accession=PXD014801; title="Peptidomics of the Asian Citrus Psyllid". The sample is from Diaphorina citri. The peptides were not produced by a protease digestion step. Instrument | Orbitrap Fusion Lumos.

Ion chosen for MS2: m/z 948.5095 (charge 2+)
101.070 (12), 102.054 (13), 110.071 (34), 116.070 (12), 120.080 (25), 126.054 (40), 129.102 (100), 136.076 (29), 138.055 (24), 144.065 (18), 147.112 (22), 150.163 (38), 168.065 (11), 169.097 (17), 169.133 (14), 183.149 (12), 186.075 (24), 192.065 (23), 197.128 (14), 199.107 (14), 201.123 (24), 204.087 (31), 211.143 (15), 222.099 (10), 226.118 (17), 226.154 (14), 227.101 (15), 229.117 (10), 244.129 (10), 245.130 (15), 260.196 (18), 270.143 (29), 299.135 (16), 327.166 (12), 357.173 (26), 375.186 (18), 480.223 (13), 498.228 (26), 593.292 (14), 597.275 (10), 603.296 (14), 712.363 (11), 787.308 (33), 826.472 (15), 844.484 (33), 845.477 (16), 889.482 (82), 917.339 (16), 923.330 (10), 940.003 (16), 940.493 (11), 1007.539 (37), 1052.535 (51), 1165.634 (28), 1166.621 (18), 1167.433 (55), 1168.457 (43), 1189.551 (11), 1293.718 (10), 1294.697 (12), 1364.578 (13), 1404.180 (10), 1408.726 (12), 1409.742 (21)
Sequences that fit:
1. SSISLDKLYPNSSMLLK 99%
Mods: none
Monoisotopic mass: 1895.0074 Da
Matched intensity: 39%
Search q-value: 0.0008
Observed mass: 1895.004 Da
Order not shown by the fragments: S1-S4, P10-L15
Fragment annotation: y1 +K 147.112, y2 +L 260.196, y8 889.482, y9 +Y 1052.535, y10 +L 1165.634, y11 +K 1293.718, y12 +D 1408.726, b4 375.186, b6 +LD 603.296, b8 +KL 844.484, b9 +Y 1007.539, y1-H2O 129.102, b3-H2O 270.143, b4-H2O 357.173, b8-H2O 826.472, precursor-NH3++ 940.003, PNS internal 299.135, imm. Y 136.076